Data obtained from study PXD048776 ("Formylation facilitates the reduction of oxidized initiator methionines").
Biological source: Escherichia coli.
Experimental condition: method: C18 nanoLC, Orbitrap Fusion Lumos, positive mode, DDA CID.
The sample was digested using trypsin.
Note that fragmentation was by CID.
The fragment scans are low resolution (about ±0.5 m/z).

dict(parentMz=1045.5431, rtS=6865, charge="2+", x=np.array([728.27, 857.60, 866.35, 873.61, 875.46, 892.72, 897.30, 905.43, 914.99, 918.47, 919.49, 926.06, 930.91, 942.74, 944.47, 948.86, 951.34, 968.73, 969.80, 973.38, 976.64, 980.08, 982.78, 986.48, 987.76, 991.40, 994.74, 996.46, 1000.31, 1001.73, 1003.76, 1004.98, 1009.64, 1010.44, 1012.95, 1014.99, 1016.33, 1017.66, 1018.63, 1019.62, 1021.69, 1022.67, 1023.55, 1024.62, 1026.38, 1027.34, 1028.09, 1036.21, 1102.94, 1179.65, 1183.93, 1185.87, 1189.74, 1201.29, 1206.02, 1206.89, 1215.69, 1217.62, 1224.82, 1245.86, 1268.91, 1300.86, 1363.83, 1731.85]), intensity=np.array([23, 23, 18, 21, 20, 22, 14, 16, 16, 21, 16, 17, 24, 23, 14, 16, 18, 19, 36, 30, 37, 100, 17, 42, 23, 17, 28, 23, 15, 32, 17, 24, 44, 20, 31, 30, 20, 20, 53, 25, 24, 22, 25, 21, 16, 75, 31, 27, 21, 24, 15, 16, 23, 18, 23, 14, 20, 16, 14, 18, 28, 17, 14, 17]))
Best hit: EQGINSVFTQLSEQGIQVL 50%; something else 50%
Assigned peaks: b7 = 728.27, y8 = 873.61, b8 = 875.46, b9 = 976.64, y9 = 986.48, y11 = 1215.69, b11 = 1217.62, b16 = 1731.85